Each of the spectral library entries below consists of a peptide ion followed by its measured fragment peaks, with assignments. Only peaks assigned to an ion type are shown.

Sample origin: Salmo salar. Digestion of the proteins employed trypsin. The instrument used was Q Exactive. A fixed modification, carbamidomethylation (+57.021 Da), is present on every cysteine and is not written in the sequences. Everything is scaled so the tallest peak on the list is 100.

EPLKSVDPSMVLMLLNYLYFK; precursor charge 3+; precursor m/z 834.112
277.154 33 y2-17
294.180 63 y2
391.198 59 int(LNY)
457.242 79 y3
570.327 39 y4
733.389 33 y5
751.396 64 b7-18
847.439 67 y6
935.489 50 b9-18
953.491 36 b9
960.514 100 y7
1066.527 57 b10-18
1073.597 65 y8
1084.536 53 b10
1165.584 36 b11-18
1183.603 29 b11
1204.641 47 y9
Chance of being right: 99%

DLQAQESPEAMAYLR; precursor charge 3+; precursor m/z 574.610
175.119 32 y1
199.107 12 int(PE-28)
200.102 13 int(QA)
201.123 63 a2
227.102 24 int(PE)
235.107 100 int(AY)
357.177 18 b3
428.214 10 b4
434.240 6 y3-17
451.265 24 y3
475.742 14 y8^2
522.303 57 y4
653.343 44 y5
724.379 65 y6
835.417 10 y7-18
853.419 21 y7
950.472 39 y8
1037.509 8 y9
1166.555 7 y10
Chance of being right: 99%